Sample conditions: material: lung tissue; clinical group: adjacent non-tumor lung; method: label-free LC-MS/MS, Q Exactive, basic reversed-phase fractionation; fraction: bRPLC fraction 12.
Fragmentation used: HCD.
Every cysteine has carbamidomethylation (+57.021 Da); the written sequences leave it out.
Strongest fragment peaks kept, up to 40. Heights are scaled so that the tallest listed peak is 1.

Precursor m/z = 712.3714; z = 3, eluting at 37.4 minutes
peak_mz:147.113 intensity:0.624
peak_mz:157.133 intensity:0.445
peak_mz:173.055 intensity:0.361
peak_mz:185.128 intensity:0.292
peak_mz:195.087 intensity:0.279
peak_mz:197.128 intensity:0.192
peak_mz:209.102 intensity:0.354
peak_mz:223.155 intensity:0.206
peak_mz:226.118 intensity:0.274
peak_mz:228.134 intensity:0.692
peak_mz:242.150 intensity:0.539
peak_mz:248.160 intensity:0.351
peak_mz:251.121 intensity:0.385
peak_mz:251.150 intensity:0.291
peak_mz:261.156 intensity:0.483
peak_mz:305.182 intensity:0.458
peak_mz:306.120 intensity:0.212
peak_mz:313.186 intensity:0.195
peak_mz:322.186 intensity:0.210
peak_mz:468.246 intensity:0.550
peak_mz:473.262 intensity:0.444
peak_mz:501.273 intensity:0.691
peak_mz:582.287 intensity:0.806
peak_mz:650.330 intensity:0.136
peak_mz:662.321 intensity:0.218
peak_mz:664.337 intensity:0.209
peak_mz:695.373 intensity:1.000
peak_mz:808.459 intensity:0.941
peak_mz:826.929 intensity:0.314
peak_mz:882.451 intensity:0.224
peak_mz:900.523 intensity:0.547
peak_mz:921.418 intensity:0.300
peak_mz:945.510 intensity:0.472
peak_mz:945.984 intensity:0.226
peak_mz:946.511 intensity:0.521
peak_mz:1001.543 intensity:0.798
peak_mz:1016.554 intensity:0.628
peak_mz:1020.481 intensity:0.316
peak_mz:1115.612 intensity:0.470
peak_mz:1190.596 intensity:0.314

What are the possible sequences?
1. [+43.0058]-ALQQGHENVVAHLINYGTK: 0.99

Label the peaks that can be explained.
147.11 y1 | 248.16 y2 | 305.18 y3 | 468.25 y4 | 582.29 y5 | 695.37 y6 | 808.46 y7 | 945.51 y8 | 473.26 y8 2+ | 1016.55 y9 | 1115.61 y10 | 228.13 b2 | 921.42 b8 | 1020.48 b9 | 1190.60 b11 | 664.34 b12 2+ | 945.98 y17-NH3 2+ | 195.09 GH internal | 209.10 AH internal | 223.16 HL-CO internal | 242.15 LQ internal | 251.15 HL internal | 313.19 NVV internal | 322.19 AHL internal | 946.51 y8 isotope